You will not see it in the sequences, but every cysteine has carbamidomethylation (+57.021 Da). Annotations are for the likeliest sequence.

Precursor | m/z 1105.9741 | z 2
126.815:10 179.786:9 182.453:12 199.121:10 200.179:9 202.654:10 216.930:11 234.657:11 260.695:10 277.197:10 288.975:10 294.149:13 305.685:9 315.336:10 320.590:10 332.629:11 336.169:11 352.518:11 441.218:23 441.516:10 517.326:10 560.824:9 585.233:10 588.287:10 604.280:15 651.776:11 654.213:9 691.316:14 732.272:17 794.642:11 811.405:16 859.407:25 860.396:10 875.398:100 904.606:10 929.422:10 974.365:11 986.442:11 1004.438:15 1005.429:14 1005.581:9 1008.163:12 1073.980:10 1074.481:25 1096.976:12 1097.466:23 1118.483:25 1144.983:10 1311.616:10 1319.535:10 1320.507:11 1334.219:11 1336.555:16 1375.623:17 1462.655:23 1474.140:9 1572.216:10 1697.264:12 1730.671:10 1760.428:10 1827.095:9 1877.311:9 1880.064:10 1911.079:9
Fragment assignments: 875.398 = y(7), 1118.483 = y(9), 1074.481 = precursor-CH4SO++ M+1, 441.218 = y(3), 1097.466 = precursor-NH3++, 1462.655 = y(13), 732.272 = b(7)-NH3, 1375.623 = y(12), 1336.555 = b(13), 811.405 = y(7)-CH4SO, 1004.438 = y(8), 604.280 = y(4), 691.316 = y(5), 294.149 = y(2), 1096.976 = precursor-H2O++, 1319.535 = b(13)-NH3, 1073.980 = precursor-CH4SO++, 1311.616 = y(12)-CH4SO, 585.233 = b(6)-NH3
Possible identities:
- LAMDNGM[Oxidation]SGSLNEPSSYFM[Oxidation]K 85%
- LAM[Oxidation]DNGMSGSLNEPSSYFM[Oxidation]K 5%
Molecular formula: C92H143N23O34S3 | Calculated monoisotopic mass: 2209.9330 Da | Precursor error: +0.3 ppm | Cleavages seen: 9 of 19 | Protein's organism: Dehalococcoides mccartyi | Stretches of unproven order: L1-M7, G9-L11, P14-S15, M19-K20

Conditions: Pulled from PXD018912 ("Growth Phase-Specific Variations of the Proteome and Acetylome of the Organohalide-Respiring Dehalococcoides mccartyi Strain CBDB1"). Organism of origin: Dehalococcoides mccartyi CBDB1. Experimental condition: strain: CBDB1; material: cells; medium: carbonate-buffered synthetic medium with acetate, hydrogen and 1,2,3-trichlorobenzene. Digestion was done with trypsin.